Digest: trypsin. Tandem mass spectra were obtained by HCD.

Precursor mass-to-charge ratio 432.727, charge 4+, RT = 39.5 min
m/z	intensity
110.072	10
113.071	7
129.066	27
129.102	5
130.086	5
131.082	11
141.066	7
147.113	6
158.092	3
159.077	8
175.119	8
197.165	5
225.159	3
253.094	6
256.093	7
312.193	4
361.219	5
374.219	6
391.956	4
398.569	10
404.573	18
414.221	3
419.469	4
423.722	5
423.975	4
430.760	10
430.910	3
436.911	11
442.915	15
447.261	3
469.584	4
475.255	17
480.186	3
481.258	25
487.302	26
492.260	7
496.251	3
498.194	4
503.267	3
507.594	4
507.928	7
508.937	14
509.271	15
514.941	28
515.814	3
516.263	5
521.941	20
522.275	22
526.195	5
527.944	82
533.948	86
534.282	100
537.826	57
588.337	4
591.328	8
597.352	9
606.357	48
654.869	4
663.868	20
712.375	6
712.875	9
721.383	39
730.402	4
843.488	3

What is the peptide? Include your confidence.
GAGTDDHTLIRVMVSR (confidence 99%)

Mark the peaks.
110.072 -> imm(H), 129.066 -> b2, 131.082 -> internal GT-CO, 141.066 -> internal GT-H2O, 158.092 -> a3, 159.077 -> internal GT, 175.119 -> y1, 253.094 -> internal DH, 361.219 -> y3, 374.219 -> y6 2+, 404.573 -> y10 3+, 430.760 -> y7 2+, 442.915 -> y11 3+, 481.258 -> y12 3+, 487.302 -> y8 2+, 492.260 -> y4, 514.941 -> y13 3+, 533.948 -> y14 3+, 534.282 -> y14 3+ 13C, 537.826 -> y9 2+, 591.328 -> y5, 597.352 -> y10-H2O 2+, 606.357 -> y10 2+, 654.869 -> y11-H2O 2+, 663.868 -> y11 2+, 712.375 -> y12-H2O 2+, 712.875 -> y12-NH3 2+, 721.383 -> y12 2+, 730.402 -> y6-NH3, 843.488 -> y7-NH3

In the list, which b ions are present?
b2.

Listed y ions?
y1, y3, y4, y5, y6, y7, y8, y9, y10, y11, y12, y13 and y14.